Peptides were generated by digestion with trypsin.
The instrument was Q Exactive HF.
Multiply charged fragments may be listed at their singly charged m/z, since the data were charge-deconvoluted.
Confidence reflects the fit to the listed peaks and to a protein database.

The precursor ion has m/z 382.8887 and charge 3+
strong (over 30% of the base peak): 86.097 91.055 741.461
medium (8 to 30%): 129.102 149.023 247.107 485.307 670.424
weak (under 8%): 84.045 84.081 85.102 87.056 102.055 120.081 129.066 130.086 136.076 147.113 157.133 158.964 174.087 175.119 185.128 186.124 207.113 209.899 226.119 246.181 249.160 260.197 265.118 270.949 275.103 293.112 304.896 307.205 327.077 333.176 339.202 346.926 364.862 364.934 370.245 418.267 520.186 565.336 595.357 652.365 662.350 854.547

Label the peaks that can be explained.
147.113: y1 +K
260.197: y2 +I
485.307: y4 +PQ
307.205: y5++ +K
670.424: y6 +G
741.461: y7 +A
854.547: y8 +I
293.112: b2 +EY
662.350: b6
129.102: y1-H2O
130.086: y1-NH3
370.245: y3-H2O
275.103: b2-H2O
102.055: a1
265.118: a2
339.202: int PQI
84.045: imm E-H2O
84.081: imm K-NH3
86.097: imm L/I
136.076: imm Y

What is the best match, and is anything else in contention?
{"EYIAGKPQIK": "99%"}

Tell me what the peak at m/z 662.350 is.
Identity of m/z 662.350: b6 - the first 6 residues (EYIAGK), charge 1+.

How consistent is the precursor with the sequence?
The theoretical value, m/z 382.8888, yields a relative error of -0.2 ppm.